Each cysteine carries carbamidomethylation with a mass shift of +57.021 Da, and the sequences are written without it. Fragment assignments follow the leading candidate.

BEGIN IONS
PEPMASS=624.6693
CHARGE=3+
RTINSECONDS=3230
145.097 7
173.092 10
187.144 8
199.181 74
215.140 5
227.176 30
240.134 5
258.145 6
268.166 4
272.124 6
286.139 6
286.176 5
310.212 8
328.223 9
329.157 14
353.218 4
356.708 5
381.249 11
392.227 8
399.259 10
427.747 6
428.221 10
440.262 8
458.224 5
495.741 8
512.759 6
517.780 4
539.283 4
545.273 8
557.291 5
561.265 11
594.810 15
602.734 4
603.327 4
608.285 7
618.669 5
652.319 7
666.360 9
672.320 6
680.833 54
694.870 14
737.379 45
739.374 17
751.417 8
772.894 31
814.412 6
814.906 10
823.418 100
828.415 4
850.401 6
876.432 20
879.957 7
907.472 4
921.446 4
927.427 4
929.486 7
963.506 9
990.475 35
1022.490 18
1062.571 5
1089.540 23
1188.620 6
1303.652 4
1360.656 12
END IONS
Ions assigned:
823.418  y16²⁺
199.181  a2
680.833  y13²⁺
737.379  y14²⁺
990.475  y9
772.894  y15²⁺
227.176  b2
1089.540  y10
876.432  y8
739.374  y7
594.810  y11²⁺
329.157  y3
1360.656  y13
381.249  b4-H2O
814.906  y16-NH3²⁺
173.092  int TA
428.221  y4
399.259  b4
328.223  b3
545.273  y10²⁺
495.741  y9²⁺
187.144  int IT-CO
310.212  b3-H2O
652.319  y12²⁺
879.957  y17²⁺
145.097  int TA-CO
672.320  y13-NH3²⁺
272.124  int GDV
286.139  int IGD
814.412  y16-H2O²⁺
1188.620  y11
286.176  int ITA
215.140  int IT
618.669  p-H2O³⁺
353.218  int PVVG
268.166  int ITA-H2O
Proposed peptide: LITAIGDVVNHDPVVGD[-18.0106]R
Posterior probability: 0.85
Could also be: anything else - 0.15
Mass error: -2.2 ppm; Intensity explained: 78%; Species: Oryctolagus cuniculus; Observed mass: 1870.986 Da; Residues the ladder does not order: D12-V14, G16-R18

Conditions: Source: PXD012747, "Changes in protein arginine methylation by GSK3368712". Taxonomy: Homo sapiens. The study asks how inhibiting Type I protein arginine methyltransferases with GSK3368712 changes arginine methylation in cancer cell lines. Cells were treated with DMSO, GSK3368712, the PRMT5 inhibitor GSK3203591 or both for 4 days. Methylated peptides were enriched with antibodies against monomethyl, asymmetric dimethyl and symmetric dimethyl arginine. Proteins were cut into peptides with trypsin. Ions fragmented via HCD.